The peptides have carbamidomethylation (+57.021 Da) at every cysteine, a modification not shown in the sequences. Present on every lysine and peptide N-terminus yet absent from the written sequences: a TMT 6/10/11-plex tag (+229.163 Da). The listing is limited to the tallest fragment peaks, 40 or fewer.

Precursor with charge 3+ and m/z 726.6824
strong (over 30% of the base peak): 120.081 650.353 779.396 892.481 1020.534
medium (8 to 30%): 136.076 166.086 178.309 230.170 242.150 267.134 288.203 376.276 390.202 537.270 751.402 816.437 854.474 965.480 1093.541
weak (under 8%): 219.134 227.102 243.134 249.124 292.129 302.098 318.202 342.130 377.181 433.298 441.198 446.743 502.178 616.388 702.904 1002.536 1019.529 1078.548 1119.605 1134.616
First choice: CFLELQVDGEEAYQTF, probability 99%
Modified residues: only the fixed ones | Theoretical neutral mass: 2177.0190 Da | Bonds covered: 9 of 15 | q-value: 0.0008 | Protein match: Elongation factor 2 (LOS1, Q9ASR1) | Position in protein: 163-178 | Species: Arabidopsis thaliana | Termini: one end was not made by the enzyme | Order not fixed by the main ion series: D8-Q14
Assignments:
m/z 120.081: Imm-F
m/z 136.076: Imm-Y
m/z 166.086: y1
m/z 230.170: whole tag
m/z 242.150: internal LQ
m/z 243.134: internal LE
m/z 249.124: y2-H2O
m/z 267.134: y2
m/z 292.129: internal YQ
m/z 302.098: internal DGE
m/z 377.181: y3-H2O
m/z 390.202: b1
m/z 537.270: b2
m/z 650.353: b3
m/z 751.402: a4
m/z 779.396: b4
m/z 892.481: b5
m/z 1002.536: b6-H2O
m/z 1020.534: b6
m/z 1119.605: b7

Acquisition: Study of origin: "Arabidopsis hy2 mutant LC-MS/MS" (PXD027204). Sample origin: Arabidopsis thaliana. The sample: strain: Col-4; material: seedlings; genotype: wild type; medium: half-strength Murashige and Skoog, 1% sucrose, agar; fraction: 5. The protease here was trypsin. Spectra were acquired by HCD fragmentation; the instrument was Orbitrap Fusion Lumos.